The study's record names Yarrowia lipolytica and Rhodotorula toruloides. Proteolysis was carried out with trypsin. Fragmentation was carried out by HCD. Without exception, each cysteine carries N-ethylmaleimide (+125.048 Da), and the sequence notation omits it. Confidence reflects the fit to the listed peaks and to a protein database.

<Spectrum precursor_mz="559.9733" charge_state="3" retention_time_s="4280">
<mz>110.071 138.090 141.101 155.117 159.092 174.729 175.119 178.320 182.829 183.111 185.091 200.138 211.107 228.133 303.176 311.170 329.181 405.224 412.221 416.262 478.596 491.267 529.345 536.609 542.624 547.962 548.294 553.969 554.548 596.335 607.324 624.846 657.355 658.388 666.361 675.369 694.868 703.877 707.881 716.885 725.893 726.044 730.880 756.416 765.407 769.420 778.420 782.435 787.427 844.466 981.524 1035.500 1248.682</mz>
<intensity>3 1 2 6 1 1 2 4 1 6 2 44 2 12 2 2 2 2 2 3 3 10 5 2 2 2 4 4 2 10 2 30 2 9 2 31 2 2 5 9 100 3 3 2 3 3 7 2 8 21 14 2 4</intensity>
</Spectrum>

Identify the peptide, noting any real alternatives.
#1 NLTTGPLHWELLQR (confidence 0.99)

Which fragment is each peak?
immonium H = 110.071 | immonium W = 159.092 | y1 = 175.119 | a2 = 200.138 | b2-NH3 = 211.107 | b2 = 228.133 | y2 = 303.176 | b3-H2O = 311.170 | b3 = 329.181 | int. GPLH = 405.224 | b4-H2O = 412.221 | y3 = 416.262 | y7++ = 491.267 | y4 = 529.345 | parent-H2O+++ = 553.969 | y9++ = 596.335 | y10++ = 624.846 | y5 = 658.388 | y11-H2O++ = 666.361 | y11++ = 675.369 | y12-H2O++ = 716.885 | y12++ = 725.893 | y13++ = 782.435 | y6 = 844.466 | y7 = 981.524 | y10 = 1248.682

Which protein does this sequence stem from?
RHTO0S05e03664g1_1 (RHTO0S_05e03664g, A0A061AYK1, Rhodotorula toruloides), residues 234 to 247 (other genes whose proteins hold it: 2).

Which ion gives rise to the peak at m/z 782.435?
m/z 782.435, ion y13++, the last 13 residues (LTTGPLHWELLQR), charge 2+.

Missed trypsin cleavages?
No missed cleavages.